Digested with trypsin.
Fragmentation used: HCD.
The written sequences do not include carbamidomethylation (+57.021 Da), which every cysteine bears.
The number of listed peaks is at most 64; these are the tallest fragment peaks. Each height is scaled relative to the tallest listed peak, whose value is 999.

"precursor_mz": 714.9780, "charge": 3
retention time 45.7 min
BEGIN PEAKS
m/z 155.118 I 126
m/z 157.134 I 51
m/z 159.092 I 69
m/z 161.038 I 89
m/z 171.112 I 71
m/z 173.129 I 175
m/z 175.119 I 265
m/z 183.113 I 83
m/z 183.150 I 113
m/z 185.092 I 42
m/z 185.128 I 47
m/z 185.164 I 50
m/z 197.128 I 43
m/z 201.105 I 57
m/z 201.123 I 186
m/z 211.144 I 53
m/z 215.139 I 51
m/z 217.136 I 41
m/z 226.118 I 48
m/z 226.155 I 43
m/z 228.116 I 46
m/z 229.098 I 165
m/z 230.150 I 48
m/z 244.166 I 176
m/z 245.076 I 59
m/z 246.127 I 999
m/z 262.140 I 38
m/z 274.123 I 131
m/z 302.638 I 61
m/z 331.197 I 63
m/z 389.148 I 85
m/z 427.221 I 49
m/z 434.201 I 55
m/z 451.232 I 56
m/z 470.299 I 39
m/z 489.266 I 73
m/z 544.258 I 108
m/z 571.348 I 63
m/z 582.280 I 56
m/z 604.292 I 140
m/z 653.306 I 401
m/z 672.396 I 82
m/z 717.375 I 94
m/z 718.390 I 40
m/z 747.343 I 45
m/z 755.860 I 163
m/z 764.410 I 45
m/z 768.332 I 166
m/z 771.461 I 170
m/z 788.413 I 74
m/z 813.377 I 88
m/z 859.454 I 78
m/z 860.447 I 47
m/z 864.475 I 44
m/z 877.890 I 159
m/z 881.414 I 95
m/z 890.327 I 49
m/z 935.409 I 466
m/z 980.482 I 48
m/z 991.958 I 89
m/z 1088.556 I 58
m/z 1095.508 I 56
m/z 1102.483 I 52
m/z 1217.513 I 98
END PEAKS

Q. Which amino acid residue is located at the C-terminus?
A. Arginine, symbol R.

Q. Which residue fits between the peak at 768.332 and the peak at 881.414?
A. Gap 113.082: leucine or isoleucine (L/I), residue mass 113.084.

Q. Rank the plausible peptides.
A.
1) CLDEDQMRDVIDAMFER | 99%

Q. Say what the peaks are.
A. {"175.119": "y1", "226.118": "y3++", "245.076": "int(DE)", "246.127": "a2", "274.123": "b2", "389.148": "b3", "434.201": "y3-NH3", "451.232": "y3", "582.280": "y4", "653.306": "y5", "747.343": "y12-NH3++", "755.860": "y12++", "768.332": "y6", "813.377": "y13++", "877.890": "y14++", "881.414": "y7", "935.409": "y15++", "980.482": "y8", "991.958": "y16++", "1095.508": "y9"}

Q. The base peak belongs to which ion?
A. m/z: 246.127 | Ion: a2 | Description: the first 2 residues (CL), charge 1+, minus CO

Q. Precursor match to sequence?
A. The deviation from the calculated m/z of 714.9799 is -2.7 ppm.